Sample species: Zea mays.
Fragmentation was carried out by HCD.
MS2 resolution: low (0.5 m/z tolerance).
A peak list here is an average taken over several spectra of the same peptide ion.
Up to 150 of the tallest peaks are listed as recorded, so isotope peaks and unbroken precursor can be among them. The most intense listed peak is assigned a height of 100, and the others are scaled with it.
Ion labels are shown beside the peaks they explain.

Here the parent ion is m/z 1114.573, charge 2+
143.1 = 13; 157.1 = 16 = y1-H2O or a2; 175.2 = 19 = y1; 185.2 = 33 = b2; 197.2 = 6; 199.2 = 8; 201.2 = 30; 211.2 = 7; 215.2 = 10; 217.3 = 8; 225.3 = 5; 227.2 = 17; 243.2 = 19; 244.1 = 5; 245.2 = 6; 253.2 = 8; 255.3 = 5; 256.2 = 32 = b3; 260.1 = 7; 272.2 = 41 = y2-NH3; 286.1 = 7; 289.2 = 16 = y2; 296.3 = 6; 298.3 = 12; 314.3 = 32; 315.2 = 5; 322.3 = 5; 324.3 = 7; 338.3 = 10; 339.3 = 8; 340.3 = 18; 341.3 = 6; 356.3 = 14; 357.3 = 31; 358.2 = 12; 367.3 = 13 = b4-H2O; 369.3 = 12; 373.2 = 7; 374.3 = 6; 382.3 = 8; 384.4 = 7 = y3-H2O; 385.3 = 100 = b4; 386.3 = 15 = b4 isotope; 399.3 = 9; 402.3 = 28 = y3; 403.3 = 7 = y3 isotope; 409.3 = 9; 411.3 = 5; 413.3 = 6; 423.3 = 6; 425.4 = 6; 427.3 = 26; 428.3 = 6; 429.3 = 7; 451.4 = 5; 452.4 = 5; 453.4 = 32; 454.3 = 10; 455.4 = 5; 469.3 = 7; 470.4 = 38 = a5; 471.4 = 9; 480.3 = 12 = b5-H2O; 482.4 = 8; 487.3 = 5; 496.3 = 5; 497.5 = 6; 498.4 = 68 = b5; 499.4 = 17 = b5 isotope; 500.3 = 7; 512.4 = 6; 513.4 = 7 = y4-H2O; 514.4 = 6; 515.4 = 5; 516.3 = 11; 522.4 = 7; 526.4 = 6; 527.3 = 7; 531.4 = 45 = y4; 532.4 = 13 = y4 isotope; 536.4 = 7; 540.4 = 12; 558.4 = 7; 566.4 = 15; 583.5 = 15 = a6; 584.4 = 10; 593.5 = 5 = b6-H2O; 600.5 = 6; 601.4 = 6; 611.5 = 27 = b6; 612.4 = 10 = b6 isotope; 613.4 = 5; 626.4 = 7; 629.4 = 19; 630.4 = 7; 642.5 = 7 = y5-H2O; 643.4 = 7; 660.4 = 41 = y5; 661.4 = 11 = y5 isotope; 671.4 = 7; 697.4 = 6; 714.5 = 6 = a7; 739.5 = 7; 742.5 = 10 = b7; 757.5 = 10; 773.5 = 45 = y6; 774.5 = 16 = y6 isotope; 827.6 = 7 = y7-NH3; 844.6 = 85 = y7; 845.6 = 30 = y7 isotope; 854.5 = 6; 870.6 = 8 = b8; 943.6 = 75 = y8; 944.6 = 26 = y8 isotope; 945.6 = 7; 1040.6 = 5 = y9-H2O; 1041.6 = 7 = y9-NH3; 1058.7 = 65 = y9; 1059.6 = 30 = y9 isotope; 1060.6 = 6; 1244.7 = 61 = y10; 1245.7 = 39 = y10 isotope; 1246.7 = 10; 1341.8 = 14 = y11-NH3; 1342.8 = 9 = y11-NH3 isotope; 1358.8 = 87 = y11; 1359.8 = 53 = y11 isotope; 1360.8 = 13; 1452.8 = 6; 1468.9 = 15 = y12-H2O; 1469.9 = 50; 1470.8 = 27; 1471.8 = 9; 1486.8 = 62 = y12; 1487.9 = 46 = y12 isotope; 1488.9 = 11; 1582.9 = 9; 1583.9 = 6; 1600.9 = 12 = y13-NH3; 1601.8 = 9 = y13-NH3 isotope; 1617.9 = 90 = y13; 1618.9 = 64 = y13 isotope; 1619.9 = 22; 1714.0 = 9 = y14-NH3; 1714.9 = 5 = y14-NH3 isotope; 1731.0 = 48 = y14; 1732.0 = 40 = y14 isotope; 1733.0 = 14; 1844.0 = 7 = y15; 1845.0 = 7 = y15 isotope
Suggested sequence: LAAEILMQNWDVALEELNR, 0.99
PTMs: none | Bonds covered: 17 of 18 | Order taken from the database: L1-A2